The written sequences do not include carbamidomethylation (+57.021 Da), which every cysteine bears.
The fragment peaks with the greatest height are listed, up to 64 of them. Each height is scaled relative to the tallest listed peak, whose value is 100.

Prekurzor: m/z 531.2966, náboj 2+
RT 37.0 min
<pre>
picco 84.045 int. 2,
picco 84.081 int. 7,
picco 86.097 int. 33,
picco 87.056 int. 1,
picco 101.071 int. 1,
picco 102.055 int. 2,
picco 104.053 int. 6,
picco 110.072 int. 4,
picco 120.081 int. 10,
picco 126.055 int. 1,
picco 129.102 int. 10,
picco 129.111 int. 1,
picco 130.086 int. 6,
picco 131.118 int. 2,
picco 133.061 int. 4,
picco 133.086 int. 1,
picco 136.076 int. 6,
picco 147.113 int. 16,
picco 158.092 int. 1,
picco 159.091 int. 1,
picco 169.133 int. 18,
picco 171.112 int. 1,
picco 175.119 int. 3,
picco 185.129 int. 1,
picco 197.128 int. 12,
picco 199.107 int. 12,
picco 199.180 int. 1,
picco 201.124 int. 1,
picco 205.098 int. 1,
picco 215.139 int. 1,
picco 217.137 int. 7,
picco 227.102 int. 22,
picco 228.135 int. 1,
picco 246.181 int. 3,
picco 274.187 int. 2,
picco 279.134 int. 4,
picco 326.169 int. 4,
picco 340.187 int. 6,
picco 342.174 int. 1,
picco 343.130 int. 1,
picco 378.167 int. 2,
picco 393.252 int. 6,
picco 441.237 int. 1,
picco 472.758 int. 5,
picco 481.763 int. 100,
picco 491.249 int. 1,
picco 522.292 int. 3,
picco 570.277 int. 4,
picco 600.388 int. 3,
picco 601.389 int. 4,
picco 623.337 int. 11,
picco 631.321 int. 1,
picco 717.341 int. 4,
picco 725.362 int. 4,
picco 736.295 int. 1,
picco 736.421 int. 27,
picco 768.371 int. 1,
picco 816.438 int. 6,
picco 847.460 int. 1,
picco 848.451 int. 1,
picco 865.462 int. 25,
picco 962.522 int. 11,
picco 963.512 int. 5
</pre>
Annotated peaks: y1 (147.113), y2 (246.181), y3 (393.252), y4 (522.292), y5 (623.337), y6 (736.421), y7 (865.462), y8 (962.522), y8(2+) (481.763), b2 (197.128), b3 (326.169), y1-H2O (129.102), y1-NH3 (130.086), y7-H2O (847.460), y7-NH3 (848.451), y8-H2O(2+) (472.758), a2 (169.133), PE-CO internal (199.107), LT internal (215.139), PE internal (227.102), PEL internal (340.187), TEF internal (378.167), PELT internal (441.237), LTEF internal (491.249), PELTE internal (570.277), PELTEF internal (717.341), imm E-H2O (84.045), imm K-NH3 (84.081), imm L/I (86.097), imm E (102.055), imm F (120.081)
Ranking:
  VPELTEFVK, 0.99
Elemental formula: C50H80N10O15
Calculated mass: 1060.5805 Da
Error: -1.7 ppm
Intensity explained: 82%
Organism: Nezara viridula
Precursor neutral mass: 1060.579 Da

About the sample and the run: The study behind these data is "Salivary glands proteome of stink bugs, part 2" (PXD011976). Species: Nezara viridula. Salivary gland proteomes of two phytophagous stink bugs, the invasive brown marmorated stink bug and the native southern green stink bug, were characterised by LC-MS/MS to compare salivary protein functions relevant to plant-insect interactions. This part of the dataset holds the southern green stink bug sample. Sample details: material: salivary glands; sex and stage: mature female; extract: soluble protein extract, trypsin digest. Digestion enzyme: trypsin. Note that the instrument was Q Exactive Plus.